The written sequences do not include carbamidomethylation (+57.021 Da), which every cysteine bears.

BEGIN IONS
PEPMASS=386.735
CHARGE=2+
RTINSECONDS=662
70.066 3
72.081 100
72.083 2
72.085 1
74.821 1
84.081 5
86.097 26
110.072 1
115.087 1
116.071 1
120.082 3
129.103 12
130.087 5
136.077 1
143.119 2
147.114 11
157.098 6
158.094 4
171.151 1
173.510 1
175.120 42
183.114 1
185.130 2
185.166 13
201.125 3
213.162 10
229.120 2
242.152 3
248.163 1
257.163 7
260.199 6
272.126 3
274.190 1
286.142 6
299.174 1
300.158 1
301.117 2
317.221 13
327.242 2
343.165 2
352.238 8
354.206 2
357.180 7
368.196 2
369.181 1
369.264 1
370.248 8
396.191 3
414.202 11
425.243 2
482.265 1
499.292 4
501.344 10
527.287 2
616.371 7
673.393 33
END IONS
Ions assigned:
72.081,Imm-V
84.081,Imm-K-NH3
86.097,Imm-L/I
129.103,a2
130.087,y1-NH3
147.114,y1
157.098,b2
185.130,int. LA
201.125,int. DL-CO
229.120,int. DL
242.152,int. LAG
260.199,y2
272.126,b3
286.142,int. GDL
300.158,int. DLA
317.221,y3
357.180,int. GDLA
370.248,y4-H2O
501.344,y5
616.371,y6
673.393,y7
First choice: VGDLAGIK, 99%
Modified residues: none
Molecular formula: C34H61N9O11
Theoretical neutral mass: 771.4491 Da
Intensity explained: 65%
Bond coverage: 6 of 7
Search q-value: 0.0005
Protein: Alcohol dehydrogenase 3, mitochondrial (ADH3, P07246)
Taxon: Saccharomyces cerevisiae
Precursor neutral mass: 771.455 Da
Residues whose order the peaks leave open: L4-A5

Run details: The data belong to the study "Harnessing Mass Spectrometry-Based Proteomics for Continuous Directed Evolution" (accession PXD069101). The sample was taken from Saccharomyces cerevisiae. Sample details: method: nano C18 LC, Orbitrap Fusion DDA, label-free. Proteins were cut into peptides with trypsin. The experiment used HCD for fragmentation.